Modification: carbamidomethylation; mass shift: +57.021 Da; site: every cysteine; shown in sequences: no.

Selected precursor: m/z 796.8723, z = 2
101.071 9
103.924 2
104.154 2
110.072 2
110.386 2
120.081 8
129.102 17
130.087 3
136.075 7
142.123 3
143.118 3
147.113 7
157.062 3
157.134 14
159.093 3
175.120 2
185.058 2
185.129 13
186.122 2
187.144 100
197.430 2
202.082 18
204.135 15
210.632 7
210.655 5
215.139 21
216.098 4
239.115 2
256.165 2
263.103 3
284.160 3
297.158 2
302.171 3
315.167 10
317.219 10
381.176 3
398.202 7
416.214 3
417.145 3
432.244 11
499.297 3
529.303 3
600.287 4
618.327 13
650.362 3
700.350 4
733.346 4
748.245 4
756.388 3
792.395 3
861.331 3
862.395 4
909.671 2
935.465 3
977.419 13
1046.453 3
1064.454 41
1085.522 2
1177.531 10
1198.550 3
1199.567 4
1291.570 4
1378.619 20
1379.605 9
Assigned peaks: 187.144 is a2+ | 1064.454 is y9+ | 215.139 is b2+ | 1378.619 is y12+ | 202.082 is int. SN | 129.102 is y1-H2O+ | 204.135 is y2+ | 618.327 is y5+ | 977.419 is y8+ | 432.244 is y4+ | 1177.531 is y10+ | 317.219 is y3+ | 315.167 is int. ISN | 147.113 is y1+ | 398.202 is b4-H2O+ | 733.346 is y6+ | 862.395 is y7+ | 1291.570 is y11+ | 416.214 is b4+ | 302.171 is b3+ | 284.160 is b3-H2O+ | 130.087 is y1-NH3+ | 159.093 is immonium W | 529.303 is b5+ | 1046.453 is y9-H2O+ | 297.158 is int. ISN-H2O | 186.122 is y2-H2O+
Leading candidate: TISNLSDEDWDLGK [0.99]
Mods: none
Share of listed intensity explained: 70%
Backbone bonds with an ion: 12 of 13
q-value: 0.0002
Source protein: 1,4-alpha-glucan branching enzyme (glgB, Q182L3)
Residues: 418-431
Measured neutral mass: 1591.730 Da
Order not shown by the fragments: T1-I2

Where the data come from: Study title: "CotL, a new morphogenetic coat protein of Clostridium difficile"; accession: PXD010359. The sample material stems from Clostridioides difficile 630. Experimental condition: strain: 630; material: spores; extract: total spore proteins, urea 8 M. Cleaved with trypsin. Instrument: Q Exactive HF, HCD.